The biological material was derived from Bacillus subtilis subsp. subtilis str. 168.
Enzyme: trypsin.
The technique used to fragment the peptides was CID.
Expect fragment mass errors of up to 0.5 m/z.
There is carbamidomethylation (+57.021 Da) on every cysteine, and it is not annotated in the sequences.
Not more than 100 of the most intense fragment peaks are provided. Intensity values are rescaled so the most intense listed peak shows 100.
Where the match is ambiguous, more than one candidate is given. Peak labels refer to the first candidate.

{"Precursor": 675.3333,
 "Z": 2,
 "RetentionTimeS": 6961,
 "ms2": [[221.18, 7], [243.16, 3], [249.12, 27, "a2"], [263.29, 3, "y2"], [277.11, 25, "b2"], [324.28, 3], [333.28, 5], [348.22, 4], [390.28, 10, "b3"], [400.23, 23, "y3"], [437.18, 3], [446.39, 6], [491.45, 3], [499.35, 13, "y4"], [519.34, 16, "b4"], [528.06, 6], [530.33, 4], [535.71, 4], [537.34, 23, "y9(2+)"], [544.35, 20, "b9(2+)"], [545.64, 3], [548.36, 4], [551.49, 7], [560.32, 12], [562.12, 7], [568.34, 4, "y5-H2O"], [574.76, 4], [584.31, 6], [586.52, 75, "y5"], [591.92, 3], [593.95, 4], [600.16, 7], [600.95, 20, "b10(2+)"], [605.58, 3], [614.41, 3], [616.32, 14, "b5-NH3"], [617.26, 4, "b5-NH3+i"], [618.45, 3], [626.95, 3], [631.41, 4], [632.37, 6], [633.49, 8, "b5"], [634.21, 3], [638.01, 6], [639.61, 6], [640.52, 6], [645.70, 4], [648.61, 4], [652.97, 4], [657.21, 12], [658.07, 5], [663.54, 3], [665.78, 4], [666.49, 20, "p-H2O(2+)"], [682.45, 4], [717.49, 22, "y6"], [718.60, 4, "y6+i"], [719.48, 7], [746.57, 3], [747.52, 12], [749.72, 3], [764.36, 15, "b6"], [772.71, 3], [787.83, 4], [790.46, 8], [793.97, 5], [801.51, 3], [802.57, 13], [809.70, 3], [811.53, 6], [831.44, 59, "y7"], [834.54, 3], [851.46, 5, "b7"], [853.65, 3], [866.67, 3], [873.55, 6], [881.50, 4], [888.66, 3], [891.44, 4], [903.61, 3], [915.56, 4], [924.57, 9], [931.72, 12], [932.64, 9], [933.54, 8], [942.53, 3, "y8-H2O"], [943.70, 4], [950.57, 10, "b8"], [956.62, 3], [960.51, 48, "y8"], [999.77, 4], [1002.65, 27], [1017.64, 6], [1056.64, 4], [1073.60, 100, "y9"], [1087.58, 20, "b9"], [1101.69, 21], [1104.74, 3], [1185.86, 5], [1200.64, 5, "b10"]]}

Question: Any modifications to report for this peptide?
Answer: None to report.

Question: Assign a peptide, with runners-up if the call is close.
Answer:
- YLLENMSVHIM	high, 99%

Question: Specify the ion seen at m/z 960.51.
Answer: Ion: y8. m/z: 960.51. Corresponds to the last 8 residues (ENMSVHIM), charge 1+.

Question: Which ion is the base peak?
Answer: The ion y9 gives the peak at m/z 1073.60; it corresponds to the last 9 residues (LENMSVHIM), charge 1+.